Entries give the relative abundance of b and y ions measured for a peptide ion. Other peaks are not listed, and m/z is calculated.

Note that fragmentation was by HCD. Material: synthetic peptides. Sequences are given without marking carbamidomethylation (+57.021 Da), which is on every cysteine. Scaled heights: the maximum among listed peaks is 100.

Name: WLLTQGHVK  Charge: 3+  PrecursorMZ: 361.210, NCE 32
147.113 42 "y1"
246.181 35 "y2"
300.171 18 "b2"
335.188 16 "y6^2"
383.240 24 "y3"
440.262 60 "y4"
568.320 32 "y5"
669.368 100 "y6"
782.452 9 "y7"

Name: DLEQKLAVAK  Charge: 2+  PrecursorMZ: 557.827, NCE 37
147.113 100 "y1"
218.150 68 "y2"
229.118 67 "b2"
317.218 22 "y3"
358.161 16 "b3"
388.255 41 "y4"
500.314 9 "y9^2"
501.340 30 "y5"
629.434 38 "y6"
727.398 18 "b6"
757.493 23 "y7"
798.436 26 "b7"
886.536 36 "y8"

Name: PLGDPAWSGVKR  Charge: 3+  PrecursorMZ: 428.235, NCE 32
175.119 20 "y1"
201.645 1 "y3^2"
211.144 11 "b2"
230.156 5 "y4^2"
268.166 5 "b3"
273.672 10 "y5^2"
303.214 6 "y2"
366.711 10 "y6^2"
383.193 64 "b4"
402.230 4 "y7^2"
402.282 5 "y3"
450.756 62 "y8^2"
459.304 37 "y4"
480.245 10 "b5"
508.270 4 "y9^2"
536.780 6 "y10^2"
546.336 100 "y5"
551.282 25 "b6"
593.322 4 "y11^2"
732.415 59 "y6"
737.362 2 "b7"
803.452 20 "y7"
900.505 15 "y8"
1015.532 1 "y9"
1072.553 2 "y10"

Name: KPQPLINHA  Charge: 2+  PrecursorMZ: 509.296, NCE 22
226.155 13 "b2"
227.114 22 "y2"
341.157 14 "y3"
354.214 17 "b3"
445.248 52 "y8^2"
454.241 4 "y4"
464.772 100 "b8^2"
664.378 37 "y6"
677.434 14 "b6"
791.477 43 "b7"
889.489 21 "y8"

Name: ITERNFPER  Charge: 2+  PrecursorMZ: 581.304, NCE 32
175.119 100 "y1"
215.139 12 "b2"
304.162 2 "y2"
381.201 2 "b6^2"
401.214 28 "y3"
409.717 39 "y6^2"
429.727 2 "b7^2"
474.238 6 "y7^2"
494.248 1 "b8^2"
500.283 10 "b4"
524.762 8 "y8^2"
548.283 15 "y4"
614.326 12 "b5"
662.326 25 "y5"
761.394 23 "b6"
858.447 2 "b7"
987.489 49 "b8"

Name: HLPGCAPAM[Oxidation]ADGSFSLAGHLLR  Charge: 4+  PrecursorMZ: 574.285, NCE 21
175.119 2 "y1"
251.150 7 "b2"
318.650 7 "b6^2"
367.176 13 "b7^2"
402.695 10 "b8^2"
476.212 14 "b9^2"
497.586 7 "y14^3"
511.731 3 "b10^2"
553.615 100 "y16^3"
565.255 11 "b5"
577.294 4 "y17^3"
579.325 4 "y11^2"
636.292 44 "b6"
636.838 16 "y12^2"
672.357 32 "y13^2"
681.996 11 "y20^3"
745.875 30 "y14^2"
781.393 13 "y15^2"
804.382 12 "b8"
829.920 41 "y16^2"

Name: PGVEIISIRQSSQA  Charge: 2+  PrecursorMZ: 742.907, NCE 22
218.114 20 "y2"
254.150 19 "b3"
383.193 17 "b4"
483.293 73 "b9^2"
496.277 54 "b5"
609.361 51 "b6"
676.337 50 "y6"
698.383 100 "b13^2"
876.453 75 "y8"
989.537 67 "y9"
1102.621 26 "y10"

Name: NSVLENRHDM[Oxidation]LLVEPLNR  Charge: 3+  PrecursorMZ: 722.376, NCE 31
175.119 100 "y1"
202.082 55 "b2"
301.151 44 "b3"
414.235 14 "b4"
499.299 92 "y4"
533.257 25 "b9^2"
606.775 35 "b10^2"
628.341 52 "y5"
663.317 48 "b11^2"
676.853 16 "y11^2"
719.859 27 "b12^2"
727.410 83 "y6"
769.393 13 "b13^2"
811.925 25 "y13^2"
813.421 13 "b7"
840.494 36 "y7"
876.446 45 "y14^2"
932.989 91 "y15^2"
953.578 11 "y8"
982.523 26 "y16^2"
1100.613 20 "y9"

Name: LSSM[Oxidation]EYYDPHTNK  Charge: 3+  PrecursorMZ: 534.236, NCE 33
147.113 32 "y1"
201.123 14 "b2"
250.135 6 "y4^2"
261.156 10 "y2"
298.661 100 "y5^2"
362.203 20 "y3"
437.706 6 "y7^2"
499.262 17 "y4"
519.238 6 "y8^2"
596.315 78 "y5"
700.793 10 "y11^2"
711.342 25 "y6"
874.405 19 "y7"
1037.469 17 "y8"
1166.511 14 "y9"